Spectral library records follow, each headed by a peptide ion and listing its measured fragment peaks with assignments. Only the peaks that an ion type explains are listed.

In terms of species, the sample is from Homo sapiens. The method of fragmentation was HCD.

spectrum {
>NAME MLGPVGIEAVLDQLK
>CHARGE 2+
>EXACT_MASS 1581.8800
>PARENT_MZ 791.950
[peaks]
1085.624;100 = y10
915.518;75 = y8
217.138;52 = a2
641.377;46 = y12^2
669.887;45 = y13^2
786.475;35 = y7
1338.768;33 = y13
616.369;29 = y5
155.082;26 = int(GP)
1028.601;24 = y9
254.151;22 = int(GPV)
503.284;21 = y4
715.437;19 = y6
169.134;19 = int(PV-28)
245.133;16 = b2
1184.693;15 = y11
470.279;14 = a5
302.154;14 = b3
367.235;11 = int(LGPV)
388.257;11 = y3
1281.748;11 = y12
311.172;11 = int(GPVG)
498.276;10 = b5
197.129;10 = int(PV)
555.297;10 = b6
127.087;8 = int(GP-28)
668.383;8 = b7
147.113;7 = y1
782.949;7 = precursor-18^2
260.198;7 = y2
897.506;6 = y8-18
640.385;6 = a7
726.431;5 = y14^2
371.231;5 = y3-17
370.247;4 = y3-18
129.103;3 = y1-18
797.427;3 = b8
496.279;3 = int(PVGIE)
967.532;3 = b10
660.884;3 = y13-18^2
300.155;3 = int(GIE)
}
How sure: 99%

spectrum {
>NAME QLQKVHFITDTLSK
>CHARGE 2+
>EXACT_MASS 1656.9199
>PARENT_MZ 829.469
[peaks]
234.146;100 = y2
647.354;90 = b11-18^2
448.279;67 = y4
1210.666;53 = b10
656.859;48 = b11^2 M+1
605.835;46 = b10^2
820.465;45 = precursor-18^2
129.103;40 = y1-18
147.113;37 = y1
656.361;37 = b11^2
994.587;35 = b8
734.434;30 = b6
664.353;29 = y6
1424.798;28 = b12
756.919;27 = b13^2 M+1
881.499;25 = b7
347.230;25 = y3
120.081;20 = imm F
756.415;20 = b13^2
441.255;20 = b7^2
216.135;20 = y2-18
130.087;19 = y1-17
1312.704;18 = b11 M+1
498.306;18 = b4
777.434;15 = y7
497.798;15 = b8^2
747.407;14 = b13-18^2
712.898;14 = b12^2
924.507;14 = y8
563.307;12 = y5
1311.712;12 = b11
}
How sure: 98%

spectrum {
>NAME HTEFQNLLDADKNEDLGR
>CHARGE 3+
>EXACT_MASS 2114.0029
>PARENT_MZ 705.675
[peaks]
700.007;100 = precursor-17^3
110.072;87 = imm H
1132.526;71 = y10
699.673;68 = precursor-18^3
345.225;67 = y3
757.326;61 = b6
703.339;56 = y6
239.114;42 = b2
120.081;39 = imm F
1017.498;35 = y9
989.485;32 = y17^2
1245.606;29 = y11
831.431;29 = y7
946.448;27 = y8
870.414;25 = b7
589.293;23 = y5
509.253;23 = y9^2
938.950;22 = y16^2
276.135;21 = int(FQ)
515.223;18 = b4
643.281;18 = b5
416.219;17 = y7^2
852.402;17 = b7-18
566.762;15 = y10^2
460.252;15 = y4
379.166;15 = b6^2
874.429;15 = y15^2
175.119;14 = y1
739.320;13 = b6-18
1115.489;12 = y10-17
435.708;12 = b7^2
368.157;11 = b3
886.401;11 = b15^2 M+1
232.140;7 = y2
885.901;6 = b15^2
1098.526;6 = b9
800.898;6 = y14^2
623.310;6 = y11^2
930.447;5 = y16-17^2
473.732;5 = y8^2
211.119;5 = a2
736.863;5 = y13^2
980.969;5 = y17-17^2
}
How sure: 99%

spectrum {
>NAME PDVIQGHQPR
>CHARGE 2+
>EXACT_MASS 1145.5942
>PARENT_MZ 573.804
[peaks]
213.087;100 = b2
722.369;87 = y6
594.311;84 = y5
312.155;82 = b3
835.453;43 = y7
272.171;29 = y2
705.342;24 = y6-17
537.288;21 = y4
400.231;17 = y3
185.092;17 = a2
934.526;15 = y8
397.245;13 = a4
467.763;12 = y8^2
175.119;12 = y1
1049.545;10 = y9
425.241;9 = b4
226.118;9 = int(QP)
438.226;8 = b8^2
747.376;8 = b7
284.161;6 = a3
875.435;4 = b8
323.144;4 = int(QGH)
353.174;4 = y6-17^2
255.144;3 = y2-17
719.384;3 = a7
195.088;3 = int(GH)
215.102;3 = int(DV)
525.278;3 = y9^2
187.107;3 = int(DV-28)
382.221;3 = y3-18
535.291;2 = b5-18
818.419;2 = y7-17
266.124;2 = int(HQ)
242.151;2 = int(IQ)
}
How sure: 99%